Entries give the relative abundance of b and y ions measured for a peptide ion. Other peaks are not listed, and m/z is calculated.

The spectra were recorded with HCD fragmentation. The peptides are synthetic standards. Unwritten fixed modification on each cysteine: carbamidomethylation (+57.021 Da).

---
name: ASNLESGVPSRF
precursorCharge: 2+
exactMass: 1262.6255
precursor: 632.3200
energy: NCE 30
moz: [159.076, 166.086, 273.119, 322.187, 386.203, 409.219, 506.272, 515.246, 549.781, 602.278, 605.341, 659.299, 662.362, 749.394, 758.368, 878.437, 991.521, 1098.554, 1105.564]
rel: [5, 15, 31, 2, 16, 2, 100, 8, 4, 2, 9, 3, 36, 85, 4, 72, 14, 3, 3]
assignment: ["b2", "y1", "b3", "y2", "b4", "y3", "y4", "b5", "b11++", "b6", "y5", "b7", "y6", "y7", "b8", "y8", "y9", "b11", "y10"]

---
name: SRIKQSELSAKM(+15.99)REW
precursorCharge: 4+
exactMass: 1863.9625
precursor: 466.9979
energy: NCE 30
moz: [205.097, 243.163, 244.140, 307.193, 350.709, 357.224, 383.189, 415.230, 418.708, 460.891, 462.224, 471.772, 485.319, 490.241, 515.288, 518.766, 550.807, 554.298, 583.287, 613.378, 626.803, 637.276, 690.832, 765.371, 836.408, 923.440]
rel: [23, 9, 45, 41, 9, 36, 14, 18, 5, 9, 41, 9, 100, 18, 9, 41, 14, 18, 23, 9, 77, 45, 14, 14, 5, 9]
assignment: ["y1", "b4++", "b2", "b5++", "b6++", "b3", "y5++", "b7++", "y6++", "y11+++", "y7++", "b8++", "b4", "y3", "b9++", "y8++", "b10++", "b14+++", "y9++", "b5", "y10++", "y4", "y11++", "y5", "y6", "y7"]

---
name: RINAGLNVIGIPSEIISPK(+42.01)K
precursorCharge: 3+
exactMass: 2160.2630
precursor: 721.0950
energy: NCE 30
moz: [147.113, 313.193, 317.218, 370.214, 414.271, 419.748, 455.272, 476.290, 501.303, 504.801, 512.294, 520.803, 561.343, 577.345, 614.387, 625.378, 727.471, 739.421, 838.489, 856.514, 943.546, 951.573, 1008.595, 1040.599, 1121.679, 1153.683, 1210.704, 1323.788]
rel: [5, 3, 2, 11, 29, 32, 1, 8, 26, 10, 6, 46, 2, 1, 15, 6, 9, 34, 38, 8, 12, 10, 72, 100, 38, 4, 19, 2]
assignment: ["y1", "b6++", "y2", "b7++", "y3", "b8++", "b4", "b9++", "y4", "b10++", "b5", "y9++", "b11++", "y10++", "y5", "b6", "y6", "b7", "b8", "y7", "y8", "b9", "b10", "y9", "b11", "y10", "y11", "y12"]

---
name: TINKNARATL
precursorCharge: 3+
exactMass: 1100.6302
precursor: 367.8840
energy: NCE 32
moz: [132.102, 215.139, 233.150, 329.182, 387.235, 399.733, 435.251, 444.257, 460.288, 500.799, 531.325, 642.357, 645.368, 773.463, 869.495, 887.506]
rel: [18, 13, 6, 1, 13, 6, 5, 17, 10, 2, 48, 5, 100, 18, 1, 9]
assignment: ["y1", "b2", "y2", "b3", "y7++", "b7++", "b8++", "y8++", "y4", "y9++", "y5", "b6", "y6", "y7", "b8", "y8"]